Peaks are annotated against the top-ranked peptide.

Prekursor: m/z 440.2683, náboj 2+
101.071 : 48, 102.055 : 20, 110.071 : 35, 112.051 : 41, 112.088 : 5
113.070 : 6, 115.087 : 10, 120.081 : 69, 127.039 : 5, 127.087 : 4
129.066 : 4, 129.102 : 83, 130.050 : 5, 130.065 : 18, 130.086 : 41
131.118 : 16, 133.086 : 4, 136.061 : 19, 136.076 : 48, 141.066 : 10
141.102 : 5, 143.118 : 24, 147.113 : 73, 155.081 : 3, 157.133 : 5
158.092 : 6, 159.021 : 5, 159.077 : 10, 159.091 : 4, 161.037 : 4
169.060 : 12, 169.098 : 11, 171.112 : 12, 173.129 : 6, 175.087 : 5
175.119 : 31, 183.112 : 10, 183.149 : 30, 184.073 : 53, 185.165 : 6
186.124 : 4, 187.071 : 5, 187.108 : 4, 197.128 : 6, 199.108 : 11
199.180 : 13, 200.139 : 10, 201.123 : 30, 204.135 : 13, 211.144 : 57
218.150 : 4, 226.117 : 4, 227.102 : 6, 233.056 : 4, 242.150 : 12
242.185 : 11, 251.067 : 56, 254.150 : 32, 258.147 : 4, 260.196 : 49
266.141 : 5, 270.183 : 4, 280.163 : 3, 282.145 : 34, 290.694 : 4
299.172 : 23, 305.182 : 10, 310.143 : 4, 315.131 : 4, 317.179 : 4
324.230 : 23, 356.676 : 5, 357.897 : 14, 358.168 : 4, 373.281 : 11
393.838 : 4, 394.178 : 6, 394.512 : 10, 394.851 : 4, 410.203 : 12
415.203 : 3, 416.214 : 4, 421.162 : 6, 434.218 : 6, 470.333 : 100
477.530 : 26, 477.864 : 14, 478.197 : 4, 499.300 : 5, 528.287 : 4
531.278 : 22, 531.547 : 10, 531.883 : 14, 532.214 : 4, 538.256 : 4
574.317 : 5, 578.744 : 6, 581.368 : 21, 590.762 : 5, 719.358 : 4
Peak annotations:
- imm Q, 101.071
- y1-H2O, 129.102
- y1-NH3, 130.086
- a2, 141.066
- y1, 147.113
- b2, 169.060
- y2-H2O, 242.185
- a3, 254.150
- y2, 260.196
- b3, 282.145
- int GLQ, 299.172
- int PLL, 324.230
- y3, 373.281
- b4, 410.203
- y4, 470.333
- y5-NH3, 581.368
Match: (-17.03)-QGLQPLLK
Estimated confidence: 99%
Mass error: -0.6 ppm
Intensity explained: 37%
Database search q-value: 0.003
Protein's organism: Chlorella vulgaris
Precursor neutral mass: 878.522 Da

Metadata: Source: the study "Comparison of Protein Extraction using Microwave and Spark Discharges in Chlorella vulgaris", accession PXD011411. Organism of origin: Chlorella vulgaris. Experimental condition: material: whole cells; treatment: spark discharge; extract: pellet; time: directly processed. Digestion protease: trypsin. Tandem mass spectra were obtained on Q Exactive by means of HCD fragmentation.